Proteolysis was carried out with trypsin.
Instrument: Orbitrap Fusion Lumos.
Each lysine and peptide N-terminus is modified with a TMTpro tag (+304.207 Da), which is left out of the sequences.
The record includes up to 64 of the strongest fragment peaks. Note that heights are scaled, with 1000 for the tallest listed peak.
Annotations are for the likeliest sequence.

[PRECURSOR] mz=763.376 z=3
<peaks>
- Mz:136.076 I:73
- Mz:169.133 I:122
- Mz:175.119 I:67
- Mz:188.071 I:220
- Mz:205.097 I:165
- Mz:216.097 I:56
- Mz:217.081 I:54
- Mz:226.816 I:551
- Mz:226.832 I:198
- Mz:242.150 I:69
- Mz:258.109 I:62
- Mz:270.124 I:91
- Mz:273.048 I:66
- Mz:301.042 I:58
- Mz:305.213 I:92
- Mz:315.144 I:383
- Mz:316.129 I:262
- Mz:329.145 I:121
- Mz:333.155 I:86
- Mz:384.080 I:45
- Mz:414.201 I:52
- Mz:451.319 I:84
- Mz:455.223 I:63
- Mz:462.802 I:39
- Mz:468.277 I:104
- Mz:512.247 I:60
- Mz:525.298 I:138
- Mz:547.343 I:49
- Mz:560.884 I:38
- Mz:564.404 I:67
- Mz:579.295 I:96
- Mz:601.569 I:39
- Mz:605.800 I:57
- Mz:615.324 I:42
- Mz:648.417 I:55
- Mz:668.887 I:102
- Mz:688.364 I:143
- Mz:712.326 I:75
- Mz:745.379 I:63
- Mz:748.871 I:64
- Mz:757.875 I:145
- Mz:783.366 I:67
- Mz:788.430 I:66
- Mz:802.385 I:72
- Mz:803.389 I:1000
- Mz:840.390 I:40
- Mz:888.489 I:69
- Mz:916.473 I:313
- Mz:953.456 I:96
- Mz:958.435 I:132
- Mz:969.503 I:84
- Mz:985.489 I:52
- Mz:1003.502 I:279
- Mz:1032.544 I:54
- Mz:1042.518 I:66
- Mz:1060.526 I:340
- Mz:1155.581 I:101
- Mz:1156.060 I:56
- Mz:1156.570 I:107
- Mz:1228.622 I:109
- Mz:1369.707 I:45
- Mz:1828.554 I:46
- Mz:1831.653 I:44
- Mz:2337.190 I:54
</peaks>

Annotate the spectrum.
- 205.097: y1
- 333.155: y2
- 468.277: b1
- 525.298: b2
- 688.364: b3
- 803.389: b4
- 916.473: b5
- 1003.502: b6
- 1060.526: b7
- 1228.622: b9
- 315.144: y2-H2O
- 316.129: y2-NH3
- 985.489: b6-H2O
- 1042.518: b7-H2O
- 216.097: int TN
- 242.150: int IQ
- 258.109: int QE
- 329.145: int AQE
- 455.223: int PATNA
- 136.076: Y immonium
- 305.213: tag ion

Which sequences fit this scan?
  YGYDISGPATNAQEAIQW (confidence 0.99)

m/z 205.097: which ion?
m/z 205.097 is y1: the last residue (W), charge 1+.

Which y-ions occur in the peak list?
y1 and y2.

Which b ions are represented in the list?
b1, b2, b3, b4, b5, b6, b7 and b9.